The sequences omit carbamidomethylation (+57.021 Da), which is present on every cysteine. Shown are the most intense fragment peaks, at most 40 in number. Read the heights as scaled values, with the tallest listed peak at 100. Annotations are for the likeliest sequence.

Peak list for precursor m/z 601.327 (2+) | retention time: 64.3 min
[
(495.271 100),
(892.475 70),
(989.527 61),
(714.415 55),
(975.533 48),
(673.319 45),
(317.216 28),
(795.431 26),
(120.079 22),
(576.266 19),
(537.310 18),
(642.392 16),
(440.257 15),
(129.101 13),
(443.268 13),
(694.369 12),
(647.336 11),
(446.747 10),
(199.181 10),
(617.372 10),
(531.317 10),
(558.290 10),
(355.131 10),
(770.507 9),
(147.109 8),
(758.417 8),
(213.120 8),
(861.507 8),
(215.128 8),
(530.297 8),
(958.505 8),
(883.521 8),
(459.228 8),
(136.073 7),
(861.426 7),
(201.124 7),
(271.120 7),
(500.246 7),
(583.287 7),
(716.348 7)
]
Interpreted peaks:
y9++	495.271
y8+	892.475
y9+	989.527
PPTYVD internal	673.319
y3+	317.216
y7+	795.431
PTYVD internal	576.266
y1-H2O+	129.101
y6+	694.369
y8++	446.747
y5+	531.317
PPTYV internal	558.290
b2+	213.120
imm Y	136.073
Candidates:
1. (+42.01)-AVPPTYVDLGK (very high)
Formula: C56H88N12O17 | Calculated mass: 1200.6390 Da | Backbone bonds with an ion: 6 of 10 | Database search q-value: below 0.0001 | Residues the ladder does not order: A1-V2, V7-D8, L9-K11

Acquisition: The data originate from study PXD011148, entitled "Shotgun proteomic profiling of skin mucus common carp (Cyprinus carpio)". Material from Cyprinus carpio was analysed. Mucus solubilized in urea/thiourea/CHAPS lysis buffer, sonicated; 1D SDS-PAGE, silver staining, in-gel trypsin digestion; nano-LC on a 25 cm PepMap C18 column, TripleTOF 5600+ with IDA library runs and SWATH quantification. Sample conditions: material: skin mucus; treatment: Ichthyophthirius multifiliis exposure by cohabitation; time: 1 day post-exposure; group: exposed 1 day. The digesting enzyme was trypsin. Data were collected on TripleTOF 5600.